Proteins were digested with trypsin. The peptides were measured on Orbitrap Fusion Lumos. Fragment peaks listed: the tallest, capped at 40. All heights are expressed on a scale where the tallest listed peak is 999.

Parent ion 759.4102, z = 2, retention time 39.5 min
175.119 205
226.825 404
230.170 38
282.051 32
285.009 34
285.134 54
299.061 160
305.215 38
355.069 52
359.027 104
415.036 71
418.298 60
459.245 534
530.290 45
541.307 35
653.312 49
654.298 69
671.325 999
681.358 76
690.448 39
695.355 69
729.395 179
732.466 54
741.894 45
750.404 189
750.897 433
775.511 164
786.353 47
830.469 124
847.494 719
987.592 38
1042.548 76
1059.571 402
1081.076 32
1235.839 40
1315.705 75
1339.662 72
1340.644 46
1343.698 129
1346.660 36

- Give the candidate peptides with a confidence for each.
  #1 (tmtpro)-LTGRDPDFHR [0.99]

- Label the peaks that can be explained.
    175.12 y1 +R
  459.25 y3 +FH
  671.33 y5 +PD
  786.35 y6 +D
  418.30 b1 +(tmtpro)-L
  732.47 b4 +TGR
  847.49 b5 +D
  1059.57 b7 +PD
  530.29 b7^2+
  1343.70 b9 +FH
  653.31 y5-18
  654.30 y5-17
  830.47 b5-17
  1042.55 b7-17
  1315.71 a9
  750.40 prec-18^2+
  750.90 prec-17^2+
  285.13 int. FH
  305.22 whole tag

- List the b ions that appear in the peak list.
  b1, b4, b5, b7 and b9.

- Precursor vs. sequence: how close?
  Theoretical m/z 759.4108; mass error -0.8 ppm.

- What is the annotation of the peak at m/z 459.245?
  The peak at m/z 459.245 is y3: the last 3 residues (FHR), charge 1+.

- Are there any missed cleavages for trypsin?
  1 left uncut: after R4.